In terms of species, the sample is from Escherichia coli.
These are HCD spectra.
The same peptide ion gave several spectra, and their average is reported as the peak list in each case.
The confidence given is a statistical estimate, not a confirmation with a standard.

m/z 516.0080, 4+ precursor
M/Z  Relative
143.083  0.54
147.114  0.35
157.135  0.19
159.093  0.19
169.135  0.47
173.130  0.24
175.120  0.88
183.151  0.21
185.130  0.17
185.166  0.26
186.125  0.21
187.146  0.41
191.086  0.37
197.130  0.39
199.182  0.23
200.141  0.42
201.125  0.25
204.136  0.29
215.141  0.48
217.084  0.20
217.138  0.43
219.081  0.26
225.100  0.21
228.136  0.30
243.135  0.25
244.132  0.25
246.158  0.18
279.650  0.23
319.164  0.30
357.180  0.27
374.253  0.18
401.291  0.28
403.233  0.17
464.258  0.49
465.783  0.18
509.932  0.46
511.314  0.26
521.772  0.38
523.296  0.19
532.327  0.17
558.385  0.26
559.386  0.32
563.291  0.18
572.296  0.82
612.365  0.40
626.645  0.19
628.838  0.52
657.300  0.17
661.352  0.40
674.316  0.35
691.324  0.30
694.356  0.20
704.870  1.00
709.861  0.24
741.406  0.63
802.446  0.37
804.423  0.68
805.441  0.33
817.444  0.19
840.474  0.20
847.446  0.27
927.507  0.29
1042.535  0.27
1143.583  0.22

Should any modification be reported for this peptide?
No, none to report.

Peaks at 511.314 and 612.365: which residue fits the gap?
The gap is 101.051, which matches threonine (T), residue mass 101.048.

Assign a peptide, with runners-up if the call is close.
SMLENVMLTDSVETHKAR
Assignment confidence: 99%

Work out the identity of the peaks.
175.120 -> y1, 572.296 -> y10(2+), 741.406 -> y6, 628.838 -> y11(2+), 464.258 -> y8(2+), 612.365 -> y5, 521.772 -> y9(2+), 191.086 -> a2, 674.316 -> b6, 927.507 -> y8, 357.180 -> int. LEN, 1042.535 -> y9, 511.314 -> y4, 219.081 -> b2, 1143.583 -> y10, 694.356 -> y12(2+), 840.474 -> y7, 563.291 -> y10-18(2+), 246.158 -> y2, 374.253 -> y3, 657.300 -> b6-17

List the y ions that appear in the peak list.
y1, y2, y3, y4, y5, y6, y7, y8, y9, y10, y11 and y12.

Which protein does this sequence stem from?
Carboxy-S-adenosyl-L-methionine synthase (cmoA, P76290), residues 200 to 217.

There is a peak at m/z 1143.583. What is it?
Ion y10 is the peak at m/z 1143.583: the last 10 residues (TDSVETHKAR), charge 1+.

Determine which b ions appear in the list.
b2 and b6.